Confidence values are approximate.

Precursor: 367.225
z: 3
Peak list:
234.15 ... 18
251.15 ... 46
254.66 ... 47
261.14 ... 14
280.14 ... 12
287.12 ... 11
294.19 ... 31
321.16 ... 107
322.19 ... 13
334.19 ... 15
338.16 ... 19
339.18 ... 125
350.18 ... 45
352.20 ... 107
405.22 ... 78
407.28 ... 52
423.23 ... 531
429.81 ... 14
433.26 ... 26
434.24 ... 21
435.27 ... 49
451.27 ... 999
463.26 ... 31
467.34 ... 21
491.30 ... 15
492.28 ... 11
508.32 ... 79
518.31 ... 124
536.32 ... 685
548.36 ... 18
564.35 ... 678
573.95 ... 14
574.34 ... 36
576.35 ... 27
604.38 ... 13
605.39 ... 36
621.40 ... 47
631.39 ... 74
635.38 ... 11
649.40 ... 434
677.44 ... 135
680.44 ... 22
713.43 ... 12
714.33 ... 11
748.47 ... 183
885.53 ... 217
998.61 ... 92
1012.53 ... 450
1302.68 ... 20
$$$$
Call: TIHAILLYR, 99%
Mods: none; Molecular formula: C52H86N14O12; Cleavages seen: 6 of 8; From protein: Carnitine O-palmitoyltransferase 1, liver isoform (Cpt1a, P97742); Position in protein: 275-283; Neutral mass: 1098.653 Da; Cleavage: one end was not made by the enzyme
Peak identities: 251.15 is internal IH, 321.16 is y2-NH3, 334.19 is b3-H2O, 352.20 is b3, 405.22 is b4-H2O, 423.23 is b4, 434.24 is y3-NH3, 435.27 is internal IHAI, 451.27 is y3, 491.30 is y8-NH3++, 508.32 is a5, 518.31 is b5-H2O, 536.32 is b5, 564.35 is y4, 631.39 is b6-H2O, 649.40 is b6, 677.44 is y5, 748.47 is y6, 885.53 is y7, 998.61 is y8

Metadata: Origin (species): Mus musculus. Experimental condition: material: kidney. Peptides were generated by digestion with trypsin. Recorded on timsTOF Pro. Processing: isotope clusters collapsed and converted to charge 1; other peaks left as measured.